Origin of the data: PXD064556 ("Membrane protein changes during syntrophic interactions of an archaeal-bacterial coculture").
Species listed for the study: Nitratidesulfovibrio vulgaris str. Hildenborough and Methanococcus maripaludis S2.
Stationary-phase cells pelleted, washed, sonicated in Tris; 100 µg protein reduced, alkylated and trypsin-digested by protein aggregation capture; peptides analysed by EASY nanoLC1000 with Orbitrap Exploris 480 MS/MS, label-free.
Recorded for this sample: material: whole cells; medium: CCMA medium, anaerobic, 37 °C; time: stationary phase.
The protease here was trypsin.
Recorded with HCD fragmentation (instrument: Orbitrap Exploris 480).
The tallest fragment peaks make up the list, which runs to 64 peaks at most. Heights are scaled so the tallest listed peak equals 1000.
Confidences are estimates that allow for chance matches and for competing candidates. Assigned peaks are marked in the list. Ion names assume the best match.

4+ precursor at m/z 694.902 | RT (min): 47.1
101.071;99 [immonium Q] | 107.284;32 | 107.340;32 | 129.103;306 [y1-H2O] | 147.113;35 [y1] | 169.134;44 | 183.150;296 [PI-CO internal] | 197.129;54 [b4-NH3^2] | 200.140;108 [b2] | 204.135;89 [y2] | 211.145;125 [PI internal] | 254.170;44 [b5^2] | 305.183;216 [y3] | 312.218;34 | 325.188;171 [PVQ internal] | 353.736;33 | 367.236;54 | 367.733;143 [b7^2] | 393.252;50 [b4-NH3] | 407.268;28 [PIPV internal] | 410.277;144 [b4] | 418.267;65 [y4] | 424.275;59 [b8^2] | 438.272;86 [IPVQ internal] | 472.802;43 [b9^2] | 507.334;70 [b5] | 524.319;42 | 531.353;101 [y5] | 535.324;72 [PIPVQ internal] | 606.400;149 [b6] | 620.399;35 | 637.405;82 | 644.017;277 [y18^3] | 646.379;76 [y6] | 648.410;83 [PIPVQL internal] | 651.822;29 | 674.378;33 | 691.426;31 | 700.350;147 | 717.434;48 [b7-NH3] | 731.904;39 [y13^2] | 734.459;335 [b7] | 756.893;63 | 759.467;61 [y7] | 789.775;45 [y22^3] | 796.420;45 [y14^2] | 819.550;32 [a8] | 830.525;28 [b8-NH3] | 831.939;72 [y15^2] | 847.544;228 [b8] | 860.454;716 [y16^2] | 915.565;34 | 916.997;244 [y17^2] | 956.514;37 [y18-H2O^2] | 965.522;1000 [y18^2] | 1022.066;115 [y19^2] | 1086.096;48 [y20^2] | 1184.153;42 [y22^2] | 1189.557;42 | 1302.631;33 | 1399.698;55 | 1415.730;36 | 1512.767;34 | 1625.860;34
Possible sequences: {"AKPIPVQLPIGAEDRFEGVIDLITGK": "confident"}
Formula: C127H210N32O37 | Theoretical neutral mass: 2775.5535 Da | Explained intensity: 86% | Backbone bonds with an ion: 18 of 25 | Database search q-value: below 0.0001 | Protein match: Elongation factor G (fusA, Q72CI3) | Position in protein: 157-182 | Species: Nitratidesulfovibrio vulgaris | Neutral mass: 2775.579 Da